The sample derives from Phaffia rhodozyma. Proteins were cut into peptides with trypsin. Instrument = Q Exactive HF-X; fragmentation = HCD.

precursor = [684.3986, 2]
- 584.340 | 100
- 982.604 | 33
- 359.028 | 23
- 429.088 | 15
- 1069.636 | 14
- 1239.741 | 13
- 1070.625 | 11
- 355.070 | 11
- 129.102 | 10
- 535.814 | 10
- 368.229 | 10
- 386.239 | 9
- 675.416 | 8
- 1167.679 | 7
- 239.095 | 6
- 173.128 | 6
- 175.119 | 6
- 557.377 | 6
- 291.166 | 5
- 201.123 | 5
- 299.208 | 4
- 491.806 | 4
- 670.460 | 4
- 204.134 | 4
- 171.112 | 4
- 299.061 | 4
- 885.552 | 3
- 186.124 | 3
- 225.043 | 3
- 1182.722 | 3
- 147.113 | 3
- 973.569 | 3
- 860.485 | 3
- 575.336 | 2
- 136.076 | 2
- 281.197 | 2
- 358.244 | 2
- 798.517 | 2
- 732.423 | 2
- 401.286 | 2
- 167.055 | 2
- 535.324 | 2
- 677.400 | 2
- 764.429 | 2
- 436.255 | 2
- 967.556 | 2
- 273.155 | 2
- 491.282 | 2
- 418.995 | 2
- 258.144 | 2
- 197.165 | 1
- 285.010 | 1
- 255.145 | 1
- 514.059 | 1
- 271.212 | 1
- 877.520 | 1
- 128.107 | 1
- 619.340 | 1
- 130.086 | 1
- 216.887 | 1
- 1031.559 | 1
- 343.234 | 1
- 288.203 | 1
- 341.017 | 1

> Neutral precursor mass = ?
1366.783 Da; that is (m/z − 1.00728) times 2.

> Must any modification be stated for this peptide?
No modification to report.

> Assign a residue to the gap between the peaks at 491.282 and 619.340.
Between the peaks lies a gap of 128.058, matching glutamine (Q), for which the residue mass is 128.059.

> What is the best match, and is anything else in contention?
VTPPLQLQSLSGK - 0.99

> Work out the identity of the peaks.
y1-H2O: 129.10
y1-NH3: 130.09
y1: 147.11
a2: 173.13
b2: 201.12
y2: 204.13
LSG internal: 258.14
y3-H2O: 273.16
y3: 291.17
y4-H2O: 386.24
PPLQ internal: 436.26
y5: 491.28
y10^2+: 535.81
y11-H2O^2+: 575.34
y11^2+: 584.34
y6: 619.34
PPLQLQ internal: 677.40
y7: 732.42
y8: 860.49
b8: 877.52
y9: 973.57
y10: 1070.63
y11: 1167.68
Likely interfering peptide: KGLSPSQIGVILR/2 at m/z 684.42, with y1 175.12, b2 186.12, y2 288.20, b3 299.21, y3 401.29, y5 557.38, y6 670.46, y7 798.52, y8 885.55, b10 967.56, y9 982.60, y10 1069.64, y11 1182.72, y12 1239.74